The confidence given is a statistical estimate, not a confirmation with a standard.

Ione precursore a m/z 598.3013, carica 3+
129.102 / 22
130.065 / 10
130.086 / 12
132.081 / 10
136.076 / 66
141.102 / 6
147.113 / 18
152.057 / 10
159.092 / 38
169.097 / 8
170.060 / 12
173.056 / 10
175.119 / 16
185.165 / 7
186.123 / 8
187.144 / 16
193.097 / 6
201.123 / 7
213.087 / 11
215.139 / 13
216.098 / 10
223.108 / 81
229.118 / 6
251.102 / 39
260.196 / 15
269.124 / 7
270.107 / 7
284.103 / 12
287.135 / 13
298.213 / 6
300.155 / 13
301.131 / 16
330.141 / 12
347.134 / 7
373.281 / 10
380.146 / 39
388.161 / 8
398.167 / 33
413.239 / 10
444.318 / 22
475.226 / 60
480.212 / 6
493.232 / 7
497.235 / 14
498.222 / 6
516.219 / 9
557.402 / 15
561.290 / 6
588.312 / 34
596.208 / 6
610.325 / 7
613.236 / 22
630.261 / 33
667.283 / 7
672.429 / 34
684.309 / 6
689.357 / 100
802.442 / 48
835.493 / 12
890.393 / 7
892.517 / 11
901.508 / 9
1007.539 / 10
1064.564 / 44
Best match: WNSQNVGN[Deamidated]GYDIALIK [very high]
Monoisotopic mass: 1791.8792 Da | Share of listed intensity explained: 41% | Species: Mus musculus | Order not shown by the fragments: W1-N2
Interpreted peaks:
  129.102 y1-H2O
  130.086 y1-NH3
  136.076 imm. Y
  147.113 y1
  159.092 imm. W
  187.144 y3++
  260.196 y2
  284.103 b2-NH3
  298.213 internal IAL
  300.155 internal DIA
  301.131 b2
  330.141 internal NSQ
  373.281 y3
  388.161 b3
  413.239 internal DIAL
  444.318 y4
  516.219 b4
  557.402 y5
  613.236 b5-NH3
  630.261 b5
  672.429 y6
  835.493 y7
  892.517 y8
  1007.539 y9
  1064.564 y10

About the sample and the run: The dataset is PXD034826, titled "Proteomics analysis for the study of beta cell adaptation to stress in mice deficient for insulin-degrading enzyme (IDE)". The sample was taken from Mus musculus. Sample details: strain: NOD; material: pancreatic islets. Digestion of the proteins employed trypsin. Instrument of acquisition: timsTOF. Fragment peaks have been charge-reduced to 1+ wherever their charge could be determined.